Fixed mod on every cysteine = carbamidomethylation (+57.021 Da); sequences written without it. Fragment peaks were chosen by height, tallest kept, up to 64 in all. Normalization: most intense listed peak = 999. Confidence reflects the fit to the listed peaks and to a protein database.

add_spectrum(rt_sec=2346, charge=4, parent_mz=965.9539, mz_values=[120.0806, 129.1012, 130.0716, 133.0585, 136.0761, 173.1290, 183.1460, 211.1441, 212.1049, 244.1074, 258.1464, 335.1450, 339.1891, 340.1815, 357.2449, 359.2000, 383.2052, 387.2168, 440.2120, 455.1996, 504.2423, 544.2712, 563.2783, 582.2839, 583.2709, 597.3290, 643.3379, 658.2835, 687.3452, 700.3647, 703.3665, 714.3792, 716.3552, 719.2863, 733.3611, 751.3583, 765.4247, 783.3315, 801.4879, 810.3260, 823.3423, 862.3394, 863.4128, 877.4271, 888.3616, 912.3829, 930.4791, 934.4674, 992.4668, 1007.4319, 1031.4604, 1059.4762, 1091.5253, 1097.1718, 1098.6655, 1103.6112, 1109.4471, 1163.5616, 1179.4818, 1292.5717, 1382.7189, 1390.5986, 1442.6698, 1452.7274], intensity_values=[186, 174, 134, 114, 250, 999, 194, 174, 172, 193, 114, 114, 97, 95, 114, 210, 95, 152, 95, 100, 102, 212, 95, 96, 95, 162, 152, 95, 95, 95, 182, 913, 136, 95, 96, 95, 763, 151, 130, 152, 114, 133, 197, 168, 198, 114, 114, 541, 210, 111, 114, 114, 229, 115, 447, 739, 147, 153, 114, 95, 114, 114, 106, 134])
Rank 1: SLGADQPIDYTKENFEDLDEKFDVVYDAVGQPDK, low
Precursor neutral mass: 3859.786 Da
Matched peaks: 120.0806 = immonium F; 129.1012 = y(1)-H2O+; 136.0761 = immonium Y; 173.1290 = a(2)+; 258.1464 = b(3)+; 544.2712 = y(5)+; 643.3379 = y(6)+; 714.3792 = y(7)+; 992.4668 = y(9)+; 1091.5253 = y(10)+; 1097.1718 = y(28)+++; 1452.7274 = y(13)+

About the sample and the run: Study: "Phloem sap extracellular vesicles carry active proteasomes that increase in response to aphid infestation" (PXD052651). Origin (species): Cucumis melo var. momordica. Experimental condition: material: phloem sap extracellular vesicles. The sample was digested using trypsin. What were the spectra measured on? TripleTOF 5600.